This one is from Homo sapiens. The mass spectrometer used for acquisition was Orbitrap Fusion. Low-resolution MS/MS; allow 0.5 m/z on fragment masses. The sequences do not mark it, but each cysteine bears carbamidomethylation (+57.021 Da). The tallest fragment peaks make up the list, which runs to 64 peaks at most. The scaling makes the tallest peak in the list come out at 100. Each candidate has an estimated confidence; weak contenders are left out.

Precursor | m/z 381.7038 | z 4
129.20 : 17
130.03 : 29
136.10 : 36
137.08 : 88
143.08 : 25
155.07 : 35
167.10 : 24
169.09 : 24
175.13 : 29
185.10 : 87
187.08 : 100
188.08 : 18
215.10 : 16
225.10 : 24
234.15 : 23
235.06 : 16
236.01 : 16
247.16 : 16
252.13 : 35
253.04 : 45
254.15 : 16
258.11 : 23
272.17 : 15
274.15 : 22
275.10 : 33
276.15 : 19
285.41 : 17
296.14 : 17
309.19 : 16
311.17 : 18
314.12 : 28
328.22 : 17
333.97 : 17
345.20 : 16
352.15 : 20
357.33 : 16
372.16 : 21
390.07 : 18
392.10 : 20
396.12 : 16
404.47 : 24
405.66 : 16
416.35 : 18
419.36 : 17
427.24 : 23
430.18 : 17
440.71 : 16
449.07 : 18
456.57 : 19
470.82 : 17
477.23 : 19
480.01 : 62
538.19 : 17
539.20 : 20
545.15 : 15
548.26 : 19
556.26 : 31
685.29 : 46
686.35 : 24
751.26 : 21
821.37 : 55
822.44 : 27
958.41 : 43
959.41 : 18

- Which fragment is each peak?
  y1-18: 167.10
y1: 185.10
a2: 187.08
b2: 215.10
b3-18 or y2-18: 296.14
y2 or b3: 314.12
b6^2: 352.15
y9^3 or b10^3: 404.47
y3: 427.24
y7^2: 480.01
y4-17 or y8-18^2: 539.20
y8^2 or b5-18: 548.26
y4: 556.26
y5: 685.29
y5 M+1: 686.35
y6: 821.37
y6 M+1: 822.44
y7: 958.41
y7 M+1: 959.41

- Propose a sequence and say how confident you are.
  * TLVDHHK[Label:13C(6)15N(2)]EELER[Label:13C(6)15N(4)], 99%

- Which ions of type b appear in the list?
  b2 and b6.

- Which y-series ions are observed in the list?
  y1, y3, y4, y5, y6 and y7.

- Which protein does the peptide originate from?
  Probable JmjC domain-containing histone demethylation protein 2C (JMJD1C, Q15652), residues 949 to 960.